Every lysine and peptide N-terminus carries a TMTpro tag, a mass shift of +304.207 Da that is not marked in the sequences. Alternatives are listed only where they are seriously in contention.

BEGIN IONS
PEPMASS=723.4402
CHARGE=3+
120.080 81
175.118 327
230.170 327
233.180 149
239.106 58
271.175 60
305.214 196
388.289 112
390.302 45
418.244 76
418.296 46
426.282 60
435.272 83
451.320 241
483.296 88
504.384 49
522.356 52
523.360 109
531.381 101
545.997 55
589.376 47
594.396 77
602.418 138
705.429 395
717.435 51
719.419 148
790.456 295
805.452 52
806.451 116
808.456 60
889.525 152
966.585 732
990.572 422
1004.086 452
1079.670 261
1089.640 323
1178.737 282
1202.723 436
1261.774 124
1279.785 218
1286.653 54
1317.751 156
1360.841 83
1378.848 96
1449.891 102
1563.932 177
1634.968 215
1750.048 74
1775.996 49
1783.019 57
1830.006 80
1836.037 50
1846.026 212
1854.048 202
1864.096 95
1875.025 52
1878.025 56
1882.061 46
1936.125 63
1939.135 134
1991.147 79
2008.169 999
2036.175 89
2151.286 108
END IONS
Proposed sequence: NKDIVTVANAVFLR (prob. 0.99)
Modified residues: only the fixed ones; Formula: C86[13C]14H168N22[15N]4O26; Explained intensity: 50%; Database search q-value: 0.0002; Taxon: Mus musculus; Measured neutral mass: 2167.299 Da
Marked peaks: y1 = 175.118 | y3 = 435.272 | y6 = 719.419 | y7 = 790.456 | y8 = 889.525 | y9 = 990.572 | y10 = 1089.640 | y11 = 1202.723 | y12 = 1317.751 | y13 = 1750.048 | b2^2+ = 426.282 | b3 = 966.585 | b4 = 1079.670 | b5 = 1178.737 | b6 = 1279.785 | b7 = 1378.848 | b8 = 1449.891 | b9 = 1563.932 | b10 = 1634.968 | y2-NH3 = 271.175 | y3-NH3 = 418.244 | b6-H2O = 1261.774 | b7-H2O = 1360.841 | precursor-H2O^3+ = 717.435 | imm. F = 120.080 | cleaved tag = 305.214

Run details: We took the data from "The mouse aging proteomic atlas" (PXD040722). The sample was prepared from Mus musculus. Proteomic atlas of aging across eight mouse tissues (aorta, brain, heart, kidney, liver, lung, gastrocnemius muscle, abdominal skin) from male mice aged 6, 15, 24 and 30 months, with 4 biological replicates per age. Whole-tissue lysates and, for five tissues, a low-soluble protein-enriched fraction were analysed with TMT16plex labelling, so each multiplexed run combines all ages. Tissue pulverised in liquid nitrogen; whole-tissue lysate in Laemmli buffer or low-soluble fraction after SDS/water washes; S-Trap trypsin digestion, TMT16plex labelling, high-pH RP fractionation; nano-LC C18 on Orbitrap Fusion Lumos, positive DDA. The sample: strain: C57BL/6J; genotype: wild type; mixed in run: ages 6, 15, 24 and 30 months. Protein cleavage by trypsin. The instrument used was Orbitrap Fusion Lumos.